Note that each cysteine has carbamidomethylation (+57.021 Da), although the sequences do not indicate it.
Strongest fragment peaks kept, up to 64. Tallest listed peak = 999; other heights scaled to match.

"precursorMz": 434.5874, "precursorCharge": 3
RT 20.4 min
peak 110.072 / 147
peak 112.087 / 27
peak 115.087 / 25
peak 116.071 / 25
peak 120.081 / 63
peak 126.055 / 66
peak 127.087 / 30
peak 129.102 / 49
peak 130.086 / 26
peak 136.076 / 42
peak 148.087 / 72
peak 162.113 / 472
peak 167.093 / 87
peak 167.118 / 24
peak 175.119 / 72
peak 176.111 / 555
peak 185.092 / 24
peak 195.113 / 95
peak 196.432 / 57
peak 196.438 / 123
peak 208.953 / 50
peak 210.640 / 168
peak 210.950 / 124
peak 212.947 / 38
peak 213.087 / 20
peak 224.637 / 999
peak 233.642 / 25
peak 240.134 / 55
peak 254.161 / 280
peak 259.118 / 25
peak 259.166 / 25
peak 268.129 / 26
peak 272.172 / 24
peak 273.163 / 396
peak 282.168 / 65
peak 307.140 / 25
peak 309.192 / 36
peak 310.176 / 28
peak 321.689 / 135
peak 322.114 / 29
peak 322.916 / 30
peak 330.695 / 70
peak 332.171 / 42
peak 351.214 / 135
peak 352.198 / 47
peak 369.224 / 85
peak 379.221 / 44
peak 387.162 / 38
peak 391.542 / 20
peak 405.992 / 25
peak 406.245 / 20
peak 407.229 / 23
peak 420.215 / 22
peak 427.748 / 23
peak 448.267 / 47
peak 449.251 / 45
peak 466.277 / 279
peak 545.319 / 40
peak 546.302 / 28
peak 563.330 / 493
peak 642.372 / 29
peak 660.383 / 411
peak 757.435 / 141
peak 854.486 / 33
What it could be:
1) RPPPPPPPPPPR - 90%
2) PPRPPPPPPPPR - 10%
Modifications: none
Monoisotopic mass: 1300.7404 Da
Precursor mass error: -0.0 ppm
Explained intensity: 68%
Source protein: Histone-lysine N-methyltransferase SETD1A (SETD1A, O15047)
Neutral mass: 1300.740 Da
Order not fixed by the main ion series: R1-P2
Interpreted peaks, taking the likeliest candidate:
175.119 y1+
272.172 y2+
369.224 y3+
466.277 y4+
233.642 y4++
563.330 y5+
282.168 y5++
660.383 y6+
330.695 y6++
757.435 y7+
379.221 y7++
854.486 y8+
427.748 y8++
254.161 b2+
351.214 b3+
176.111 b3++
448.267 b4+
224.637 b4++
545.319 b5+
273.163 b5++
642.372 b6+
321.689 b6++
352.198 y3-NH3+
449.251 y4-NH3+
546.302 y5-NH3+
167.118 PP-CO internal
195.113 PP internal
112.087 R-NH3 immonium

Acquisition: Sample from Homo sapiens. Experimental condition: strain: HEK293; material: cells; fraction: 04. The protease here was trypsin. The technique used to fragment the peptides was HCD.